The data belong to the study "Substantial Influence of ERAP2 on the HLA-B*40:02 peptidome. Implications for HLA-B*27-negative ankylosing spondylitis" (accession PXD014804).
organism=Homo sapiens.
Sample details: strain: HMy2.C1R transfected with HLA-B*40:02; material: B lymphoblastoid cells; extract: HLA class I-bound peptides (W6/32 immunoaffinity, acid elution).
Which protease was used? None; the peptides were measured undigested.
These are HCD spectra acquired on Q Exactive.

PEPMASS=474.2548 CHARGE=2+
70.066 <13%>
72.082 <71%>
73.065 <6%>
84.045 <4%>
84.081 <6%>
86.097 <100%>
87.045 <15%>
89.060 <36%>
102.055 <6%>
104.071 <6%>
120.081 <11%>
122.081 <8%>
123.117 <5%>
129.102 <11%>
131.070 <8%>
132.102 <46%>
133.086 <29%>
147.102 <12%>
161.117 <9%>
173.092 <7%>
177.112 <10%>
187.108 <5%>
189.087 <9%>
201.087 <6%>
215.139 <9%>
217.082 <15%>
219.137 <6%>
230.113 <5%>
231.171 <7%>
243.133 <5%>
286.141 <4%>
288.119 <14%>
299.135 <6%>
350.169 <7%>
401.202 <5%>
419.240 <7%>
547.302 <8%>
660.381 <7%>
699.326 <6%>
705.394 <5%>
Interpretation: SEAITQSVL, 0.99
PTMs: none | Formula: C40H70N10O16 | Monoisotopic mass: 946.4971 Da | Intensity explained: 57% | Bond coverage: 5 of 8 | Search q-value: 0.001 | From protein: Nucleolar pre-ribosomal-associated protein 1 (URB1, O60287) | Protein's organism: Homo sapiens
Ion assignments:
ion	m/z
immonium V	72.082
immonium E-H2O	84.045
immonium L/I	86.097
immonium E	102.055
y1	132.102
internal-EA-CO	173.092
internal-SV	187.108
a2	189.087
internal-EA	201.087
internal-IT	215.139
b2	217.082
internal-TQ	230.113
y2	231.171
b3	288.119
b4	401.202
b7-H2O	699.326